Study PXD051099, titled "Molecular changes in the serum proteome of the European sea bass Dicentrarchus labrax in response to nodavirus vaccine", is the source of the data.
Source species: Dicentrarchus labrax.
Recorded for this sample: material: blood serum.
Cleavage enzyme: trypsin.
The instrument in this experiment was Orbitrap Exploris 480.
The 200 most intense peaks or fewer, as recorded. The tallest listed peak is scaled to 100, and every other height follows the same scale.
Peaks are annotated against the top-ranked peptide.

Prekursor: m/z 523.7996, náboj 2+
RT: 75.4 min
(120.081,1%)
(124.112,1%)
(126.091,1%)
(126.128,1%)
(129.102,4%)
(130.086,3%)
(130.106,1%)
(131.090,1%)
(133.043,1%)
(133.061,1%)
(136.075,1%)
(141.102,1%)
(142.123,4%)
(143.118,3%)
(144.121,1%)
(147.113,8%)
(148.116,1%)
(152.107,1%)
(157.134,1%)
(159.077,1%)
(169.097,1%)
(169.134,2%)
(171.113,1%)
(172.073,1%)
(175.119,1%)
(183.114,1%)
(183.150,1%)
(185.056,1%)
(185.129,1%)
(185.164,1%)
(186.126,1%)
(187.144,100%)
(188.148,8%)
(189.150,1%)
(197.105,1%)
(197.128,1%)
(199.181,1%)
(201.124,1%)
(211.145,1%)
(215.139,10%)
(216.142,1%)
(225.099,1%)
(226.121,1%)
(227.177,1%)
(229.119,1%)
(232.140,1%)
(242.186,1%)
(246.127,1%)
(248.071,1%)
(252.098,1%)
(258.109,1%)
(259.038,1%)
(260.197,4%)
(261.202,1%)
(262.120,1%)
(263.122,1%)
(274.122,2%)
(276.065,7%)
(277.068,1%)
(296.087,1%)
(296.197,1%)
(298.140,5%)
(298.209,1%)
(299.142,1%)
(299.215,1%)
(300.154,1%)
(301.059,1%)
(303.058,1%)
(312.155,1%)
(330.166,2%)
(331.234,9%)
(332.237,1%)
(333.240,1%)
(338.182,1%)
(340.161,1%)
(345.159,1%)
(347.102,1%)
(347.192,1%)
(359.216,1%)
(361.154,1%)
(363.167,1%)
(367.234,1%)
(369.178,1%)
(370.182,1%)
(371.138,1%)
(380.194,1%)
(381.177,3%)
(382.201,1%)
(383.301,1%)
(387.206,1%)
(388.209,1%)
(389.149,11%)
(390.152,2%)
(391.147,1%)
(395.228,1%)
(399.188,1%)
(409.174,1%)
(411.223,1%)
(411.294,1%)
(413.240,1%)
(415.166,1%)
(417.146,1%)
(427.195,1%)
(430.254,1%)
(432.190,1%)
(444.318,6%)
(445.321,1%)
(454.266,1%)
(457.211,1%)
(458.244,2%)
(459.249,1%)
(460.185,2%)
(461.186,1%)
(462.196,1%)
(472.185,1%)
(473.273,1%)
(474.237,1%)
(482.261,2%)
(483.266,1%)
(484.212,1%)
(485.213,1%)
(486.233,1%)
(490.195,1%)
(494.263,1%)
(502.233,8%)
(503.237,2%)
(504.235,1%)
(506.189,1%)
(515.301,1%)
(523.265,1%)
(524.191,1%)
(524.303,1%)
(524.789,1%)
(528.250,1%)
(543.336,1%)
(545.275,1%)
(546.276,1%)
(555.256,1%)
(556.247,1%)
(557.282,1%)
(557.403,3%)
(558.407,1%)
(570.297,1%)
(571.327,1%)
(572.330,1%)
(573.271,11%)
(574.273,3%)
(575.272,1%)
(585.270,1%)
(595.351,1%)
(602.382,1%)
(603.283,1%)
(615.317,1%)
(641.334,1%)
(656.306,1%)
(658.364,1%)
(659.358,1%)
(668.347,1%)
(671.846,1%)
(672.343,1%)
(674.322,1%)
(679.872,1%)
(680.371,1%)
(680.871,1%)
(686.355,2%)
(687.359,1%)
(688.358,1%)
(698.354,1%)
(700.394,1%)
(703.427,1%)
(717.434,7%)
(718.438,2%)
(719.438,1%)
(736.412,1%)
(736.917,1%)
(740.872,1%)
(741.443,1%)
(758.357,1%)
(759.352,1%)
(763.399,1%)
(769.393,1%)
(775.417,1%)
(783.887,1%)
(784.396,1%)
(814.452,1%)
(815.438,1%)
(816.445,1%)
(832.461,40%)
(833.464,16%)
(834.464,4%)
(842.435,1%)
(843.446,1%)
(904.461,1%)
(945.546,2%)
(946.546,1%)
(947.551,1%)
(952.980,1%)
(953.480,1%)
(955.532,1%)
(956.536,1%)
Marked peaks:
a2+ 187.144
y7+ 832.461
y7+ 13C 833.464
internal-IDC(+57.02) 389.149
b2+ 215.139
y3+ 331.234
a2+ 13C 188.148
internal-IDC(+57.02)I 502.233
y1+ 147.113
internal-DC(+57.02) 276.065
y6+ 717.434
y4+ 444.318
y1-H2O+ 129.102
y7+ 13C2 834.464
y2+ 260.197
y1-NH3+ 130.086
y5+ 557.403
y6+ 13C 718.438
internal-C(+57.02)IIA 458.244
y8+ 945.546
b3+ 330.166
internal-IDC(+57.02)I 13C 503.237
internal-IDC(+57.02) 13C 390.152
internal-C(+57.02)I 274.122
y3+ 13C 332.237
internal-C(+57.02)II 387.206
y4+ 13C 445.321
internal-IA 185.129
internal-ID 229.119
b2-H2O+ 197.128
y8+ 13C 946.546
internal-IA-CO 157.134
b2+ 13C 216.142
internal-C(+57.02)I-CO 246.127
y7-H2O+ 814.452
internal-DC(+57.02) 13C 277.068
y7-NH3+ 815.438
internal-ID-CO 201.124
imm C(cam) 133.043
y5+ 13C 558.407
internal-DC(+57.02)-CO 248.071
b4+ 490.195
y2-H2O+ 242.186
internal-C(+57.02)IIA 13C 459.249
y6+ 13C2 719.438
b3-H2O+ 312.155
y2+ 13C 261.202
internal-II 227.177
b5-H2O+ 585.270
y6++ 359.216
y8++ 473.273
y1-H2O+ 13C 130.106
internal-II-CO 199.181
b4-H2O+ 472.185
b5+ 603.283
b7-H2O+ 769.393
a2+ 13C2 189.150
y1+ 13C 148.116
internal-C(+57.02)II 13C 388.209
b6-H2O+ 698.354
internal-IIAI 411.294
y8+ 13C2 947.551
y3+ 13C2 333.240
y7-NH3+ 13C 816.445
y1-NH3+ 13C 131.090
Best candidate: TIDC(+57.02)IIAIK, probability 99%
Formula: C46H83N11O14S | Theoretical neutral mass: 1045.5842 Da | Explained intensity: 78% | Bonds covered: 8 of 8 | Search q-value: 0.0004 | Neutral mass: 1045.585 Da | Stretches of unproven order: none